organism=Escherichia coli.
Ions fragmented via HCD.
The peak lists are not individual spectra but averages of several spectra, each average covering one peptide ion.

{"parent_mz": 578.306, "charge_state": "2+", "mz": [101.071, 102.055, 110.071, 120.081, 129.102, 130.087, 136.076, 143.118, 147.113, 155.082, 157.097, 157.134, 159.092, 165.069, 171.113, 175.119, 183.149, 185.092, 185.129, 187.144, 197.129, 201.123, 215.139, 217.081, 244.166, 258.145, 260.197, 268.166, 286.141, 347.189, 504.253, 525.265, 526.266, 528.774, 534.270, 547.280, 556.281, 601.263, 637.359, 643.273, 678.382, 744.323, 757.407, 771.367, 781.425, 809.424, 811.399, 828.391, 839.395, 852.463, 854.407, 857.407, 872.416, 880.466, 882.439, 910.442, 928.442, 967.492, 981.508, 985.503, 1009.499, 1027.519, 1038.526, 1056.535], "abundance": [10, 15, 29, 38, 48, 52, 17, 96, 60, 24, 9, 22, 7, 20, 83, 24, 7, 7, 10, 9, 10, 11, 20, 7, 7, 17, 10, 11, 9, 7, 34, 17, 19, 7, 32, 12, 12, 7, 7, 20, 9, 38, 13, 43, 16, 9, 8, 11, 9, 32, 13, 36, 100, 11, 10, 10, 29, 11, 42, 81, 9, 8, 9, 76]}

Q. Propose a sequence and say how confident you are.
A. VALTGLTMAEK + a sodium ion in place of a proton (+21.982 Da) (site open)
Confidence: almost certain

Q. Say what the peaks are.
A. y1-H2O+ = 129.102; y1-NH3+ = 130.087; a2+ = 143.118; y1+ = 147.113; AL-CO internal = 157.134; b2+ = 171.113; AL internal = 185.129; LT-CO internal = 187.144; LT-H2O internal = 197.129; LT internal = 215.139; y10++ = 528.774; y5+ = 601.263; y7+ = 771.367; y8-H2O+ = 854.407; y8+ = 872.416; y9-H2O+ = 967.492; a10+ = 981.508; y9+ = 985.503; b10+ = 1009.499; y10-H2O+ = 1038.526; y10+ = 1056.535

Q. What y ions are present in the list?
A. y1, y5, y7, y8, y9 and y10.

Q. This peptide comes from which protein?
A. ATP synthase subunit beta (atpD, P0ABB4), residues 220 to 230.